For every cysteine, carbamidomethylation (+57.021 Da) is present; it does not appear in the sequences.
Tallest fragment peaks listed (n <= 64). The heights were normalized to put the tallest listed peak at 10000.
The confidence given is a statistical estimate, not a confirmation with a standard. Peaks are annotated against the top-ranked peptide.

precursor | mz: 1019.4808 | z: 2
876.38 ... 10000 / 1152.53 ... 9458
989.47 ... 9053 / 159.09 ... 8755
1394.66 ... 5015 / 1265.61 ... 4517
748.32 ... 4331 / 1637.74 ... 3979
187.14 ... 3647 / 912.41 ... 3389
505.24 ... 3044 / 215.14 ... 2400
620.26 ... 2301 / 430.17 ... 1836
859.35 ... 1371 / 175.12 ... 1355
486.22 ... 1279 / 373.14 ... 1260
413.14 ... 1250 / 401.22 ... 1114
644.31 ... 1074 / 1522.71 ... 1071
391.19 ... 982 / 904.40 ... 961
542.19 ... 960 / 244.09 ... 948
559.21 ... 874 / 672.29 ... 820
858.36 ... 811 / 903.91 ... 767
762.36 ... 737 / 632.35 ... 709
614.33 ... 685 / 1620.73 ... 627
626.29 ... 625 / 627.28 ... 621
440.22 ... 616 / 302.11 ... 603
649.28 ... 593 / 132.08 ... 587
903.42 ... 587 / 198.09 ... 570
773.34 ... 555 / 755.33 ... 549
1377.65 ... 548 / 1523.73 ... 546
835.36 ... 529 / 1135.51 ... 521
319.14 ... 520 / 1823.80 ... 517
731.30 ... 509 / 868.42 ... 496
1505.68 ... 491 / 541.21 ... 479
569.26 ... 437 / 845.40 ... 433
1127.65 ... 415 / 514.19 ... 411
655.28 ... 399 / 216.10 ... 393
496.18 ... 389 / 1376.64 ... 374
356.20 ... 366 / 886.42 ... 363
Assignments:
- y1, 175.12
- y3, 391.19
- y4, 505.24
- y5, 620.26
- y6, 748.32
- y7, 876.38
- y8, 989.47
- y9, 1152.53
- y10, 1265.61
- y11, 1394.66
- y12, 1522.71
- y13, 1637.74
- y14^2, 912.41
- b2, 215.14
- b3, 401.22
- b5, 644.31
- b7, 886.42
- y6-17, 731.30
- y7-18, 858.36
- y7-17, 859.35
- y9-17, 1135.51
- y11-18, 1376.64
- y12-17, 1505.68
- y13-17, 1620.73
- y14-18^2, 903.42
- y14-17^2, 903.91
- b5-18, 626.29
- b5-17, 627.28
- b6-18, 755.33
- b7-18, 868.42
- a2, 187.14
- int(N[+0.9840]Q-28), 216.10
- int(N[+0.9840]Q), 244.09
- int(WN[+0.9840]), 302.11
- int(N[+0.9840]QE), 373.14
- int(WN[+0.9840]Q), 430.17
- int(N[+0.9840]QEL), 486.22
- int(WN[+0.9840]QE), 559.21
- imm W, 159.09
- y14-17^2 M+1, 904.40
- y11-18 M+1, 1377.65
ID: TLWN[+0.9840]QELYIQQDNSER
Estimated confidence: 0.90
Alternatives: TLWNQ[+0.9840]ELYIQQDNSER (prob. 0.10)
The peaks do not settle the modification site.
Chemical formula: C88H132N24O32; Calculated mass: 2036.9439 Da; Error: +1.5 ppm; Matched intensity: 87%; Bond coverage: 13 of 15; From protein: G-patch domain and KOW motifs-containing protein (GPKOW, Q92917); Location: 316-331; Species: Homo sapiens; Observed mass: 2036.947 Da; Residues whose order the peaks leave open: T1-L2, S14-E15

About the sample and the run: Sample origin: Homo sapiens. The digestion used trypsin. How were the ions fragmented? By HCD.